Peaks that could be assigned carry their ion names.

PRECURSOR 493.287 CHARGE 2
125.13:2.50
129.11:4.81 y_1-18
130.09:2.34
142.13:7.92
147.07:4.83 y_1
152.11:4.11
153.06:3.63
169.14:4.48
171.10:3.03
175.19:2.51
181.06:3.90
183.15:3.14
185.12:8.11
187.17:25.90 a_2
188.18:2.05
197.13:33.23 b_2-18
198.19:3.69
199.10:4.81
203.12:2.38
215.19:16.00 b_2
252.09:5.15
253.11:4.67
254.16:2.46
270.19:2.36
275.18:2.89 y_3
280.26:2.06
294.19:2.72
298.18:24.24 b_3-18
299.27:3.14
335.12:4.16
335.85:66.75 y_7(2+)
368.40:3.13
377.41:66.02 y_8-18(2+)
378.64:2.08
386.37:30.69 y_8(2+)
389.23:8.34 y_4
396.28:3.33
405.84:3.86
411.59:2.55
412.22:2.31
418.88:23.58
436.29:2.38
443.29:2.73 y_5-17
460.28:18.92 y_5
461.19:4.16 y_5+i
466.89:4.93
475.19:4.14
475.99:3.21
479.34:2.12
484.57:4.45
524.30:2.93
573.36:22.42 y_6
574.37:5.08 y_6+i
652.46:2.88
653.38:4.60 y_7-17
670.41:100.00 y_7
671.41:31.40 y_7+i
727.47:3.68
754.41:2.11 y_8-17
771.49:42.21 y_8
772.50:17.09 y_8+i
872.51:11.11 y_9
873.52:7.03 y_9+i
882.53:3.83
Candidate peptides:
#1 LTTPLANGAK | firm, 99%
Modifications: none
Intensity explained: 77%
Source protein: cellulase (Ccel_1101, B8HZW0)
Species: Ruminiclostridium cellulolyticum
Order taken from the database: G8-A9

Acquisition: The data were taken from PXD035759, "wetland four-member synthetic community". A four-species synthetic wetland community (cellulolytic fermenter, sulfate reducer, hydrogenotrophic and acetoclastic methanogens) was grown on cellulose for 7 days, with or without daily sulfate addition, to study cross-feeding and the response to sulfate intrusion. Sample details: organism: Ruminiclostridium cellulolyticum + Desulfovibrio vulgaris + Methanospirillum hungatei + Methanosaeta concilii; strain: H10 + Hildenborough + JF-1 + GP6; material: cells (quad-culture cell pellet); medium: modified VM medium with 10 g/L cellulose. Digestion protease: trypsin. Spectra from LTQ Orbitrap Elite, fragmentation method HCD. Fragment tolerance: 0.5 m/z.